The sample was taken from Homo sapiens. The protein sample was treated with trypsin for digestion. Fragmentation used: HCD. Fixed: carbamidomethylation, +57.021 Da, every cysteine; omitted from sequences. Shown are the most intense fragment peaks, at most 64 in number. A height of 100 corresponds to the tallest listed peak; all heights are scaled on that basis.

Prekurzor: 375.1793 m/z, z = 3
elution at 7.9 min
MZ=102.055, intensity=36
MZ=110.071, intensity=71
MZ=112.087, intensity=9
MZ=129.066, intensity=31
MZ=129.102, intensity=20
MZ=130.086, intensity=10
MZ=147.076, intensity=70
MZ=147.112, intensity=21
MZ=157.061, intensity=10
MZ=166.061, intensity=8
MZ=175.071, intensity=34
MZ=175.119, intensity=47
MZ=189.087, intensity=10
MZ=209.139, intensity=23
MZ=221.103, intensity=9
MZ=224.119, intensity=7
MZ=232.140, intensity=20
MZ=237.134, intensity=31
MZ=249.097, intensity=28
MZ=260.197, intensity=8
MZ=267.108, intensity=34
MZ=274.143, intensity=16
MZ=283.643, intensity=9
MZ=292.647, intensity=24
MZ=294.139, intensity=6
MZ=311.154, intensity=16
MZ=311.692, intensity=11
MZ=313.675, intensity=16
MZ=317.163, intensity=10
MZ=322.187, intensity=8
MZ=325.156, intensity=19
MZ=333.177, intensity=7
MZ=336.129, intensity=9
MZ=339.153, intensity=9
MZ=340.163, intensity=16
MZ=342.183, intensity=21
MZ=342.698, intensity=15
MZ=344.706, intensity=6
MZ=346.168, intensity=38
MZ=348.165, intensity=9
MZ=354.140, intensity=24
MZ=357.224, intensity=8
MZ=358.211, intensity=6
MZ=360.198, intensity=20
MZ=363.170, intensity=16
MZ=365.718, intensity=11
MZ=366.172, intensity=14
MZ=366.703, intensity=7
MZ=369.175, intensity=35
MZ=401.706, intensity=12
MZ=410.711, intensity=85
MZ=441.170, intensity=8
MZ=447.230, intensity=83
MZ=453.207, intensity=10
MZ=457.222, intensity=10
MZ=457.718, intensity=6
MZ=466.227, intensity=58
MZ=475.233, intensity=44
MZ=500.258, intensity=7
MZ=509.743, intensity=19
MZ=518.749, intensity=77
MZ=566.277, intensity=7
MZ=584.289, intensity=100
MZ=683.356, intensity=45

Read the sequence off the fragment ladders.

From precursor m/z 375.1793 and charge 3+, the neutral mass comes to 1122.516 Da.

y ions read from the C-terminal end; the starting point is water plus a proton (19.018):
y1 175.119: +156.101 = R
y2 232.140: +57.021 = G
y3 360.198: +128.058 = Q
y4 447.230: +87.032 = S
y5 584.289: +137.059 = H
y6 683.356: +99.067 = V
What remains between the final y ion and the whole peptide (MH+)? 440.17 = a gap, left open

We read the b series from the N-terminus, starting from a proton (1.007):
b2 175.071: +174.064 = possibly S + S
b4 441.170: +266.099 = a gap (could be E + H, in either order)

From these steps alone: [174.064][266.099]VHSQGR.

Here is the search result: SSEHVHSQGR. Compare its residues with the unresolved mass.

SS weighs 174.064, for the gap of 174.064.
EH weighs 266.102, for the gap of 266.099.
The whole peptide comes to 1122.517 Da, against 1122.516 measured.

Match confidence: 99%
Marked peaks:
175.119: y1
232.140: y2
360.198: y3
447.230: y4
224.119: y4(2+)
584.289: y5
292.647: y5(2+)
683.356: y6
342.183: y6(2+)
410.711: y7(2+)
274.143: y7(3+)
475.233: y8(2+)
518.749: y9(2+)
346.168: y9(3+)
175.071: b2
441.170: b4
339.153: b6(2+)
566.277: y5-18
283.643: y5-18(2+)
333.177: y6-18(2+)
401.706: y7-18(2+)
466.227: y8-18(2+)
509.743: y9-18(2+)
157.061: b2-18
147.076: a2
369.175: prec-18(3+)
209.139: internal-HV-28
237.134: internal-HV
249.097: internal-EH-18
267.108: internal-EH
336.129: internal-SEH-18
354.140: internal-SEH
453.207: internal-SEHV
102.055: Imm-E
110.071: Imm-H
112.087: Imm-R-17